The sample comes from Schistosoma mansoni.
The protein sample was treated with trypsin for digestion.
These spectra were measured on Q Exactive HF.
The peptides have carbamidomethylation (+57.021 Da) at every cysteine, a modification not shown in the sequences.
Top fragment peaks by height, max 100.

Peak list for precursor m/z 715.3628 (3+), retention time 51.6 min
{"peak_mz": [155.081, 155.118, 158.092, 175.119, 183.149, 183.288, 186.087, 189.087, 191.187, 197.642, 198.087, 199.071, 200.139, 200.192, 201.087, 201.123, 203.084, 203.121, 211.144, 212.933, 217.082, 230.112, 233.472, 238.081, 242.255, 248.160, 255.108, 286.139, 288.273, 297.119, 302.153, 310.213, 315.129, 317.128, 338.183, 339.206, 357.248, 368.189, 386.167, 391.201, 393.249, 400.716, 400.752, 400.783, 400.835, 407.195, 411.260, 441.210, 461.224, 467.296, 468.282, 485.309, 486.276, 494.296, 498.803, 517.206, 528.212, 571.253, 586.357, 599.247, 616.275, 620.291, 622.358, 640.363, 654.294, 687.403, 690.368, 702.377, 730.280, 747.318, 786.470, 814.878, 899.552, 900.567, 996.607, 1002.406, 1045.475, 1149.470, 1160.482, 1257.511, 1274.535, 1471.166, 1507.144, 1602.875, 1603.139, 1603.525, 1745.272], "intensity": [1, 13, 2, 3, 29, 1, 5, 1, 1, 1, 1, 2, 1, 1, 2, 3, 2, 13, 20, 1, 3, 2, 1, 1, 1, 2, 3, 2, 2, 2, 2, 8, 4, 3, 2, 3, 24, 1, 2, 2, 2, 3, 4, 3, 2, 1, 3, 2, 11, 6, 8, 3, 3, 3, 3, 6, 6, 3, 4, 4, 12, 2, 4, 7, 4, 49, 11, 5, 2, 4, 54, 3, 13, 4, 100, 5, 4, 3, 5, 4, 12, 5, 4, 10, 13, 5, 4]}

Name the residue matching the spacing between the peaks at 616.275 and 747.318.
Gap 131.043: methionine (M), residue mass 131.040.

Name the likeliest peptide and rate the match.
VMAENAMGQSEPLVTTQPIK (confidence 0.99)

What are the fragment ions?
158.09 is internal NA-CO | 183.15 is internal PL-CO | 186.09 is internal NA | 189.09 is internal SE-CO | 199.07 is internal SE-H2O | 201.09 is internal AE | 201.12 is internal VT | 203.08 is internal MA | 203.12 is a(2) | 211.14 is internal PL | 217.08 is internal SE | 230.11 is internal TQ | 297.12 is internal AEN-H2O | 302.15 is b(3) | 310.21 is internal PLV | 315.13 is internal AEN | 317.13 is internal NAM | 357.25 is y(3) | 386.17 is internal AENA | 411.26 is internal PLVT | 467.30 is y(4)-H2O | 468.28 is y(4)-NH3 | 485.31 is y(4) | 498.80 is y(9) 2+ | 528.21 is b(5)-NH3 | 586.36 is y(5) | 599.25 is b(6)-NH3 | 616.28 is b(6) | 640.36 is internal PLVTTQ | 687.40 is y(6) | 730.28 is b(7)-NH3 | 747.32 is b(7) | 786.47 is y(7) | 899.55 is y(8) | 996.61 is y(9) | 1002.41 is b(10)-NH3

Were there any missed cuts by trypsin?
Missed cleavages: none.

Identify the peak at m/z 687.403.
m/z 687.403 = y(6); the last 6 residues (TTQPIK), charge 1+.

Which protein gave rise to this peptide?
non-specific serine/threonine protein kinase (A0A5K4ELN3), residues 3165 to 3184; number of other genes with the same peptide: 1.

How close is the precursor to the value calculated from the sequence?
The error is +0.6 ppm relative to the theoretical m/z of 715.3624.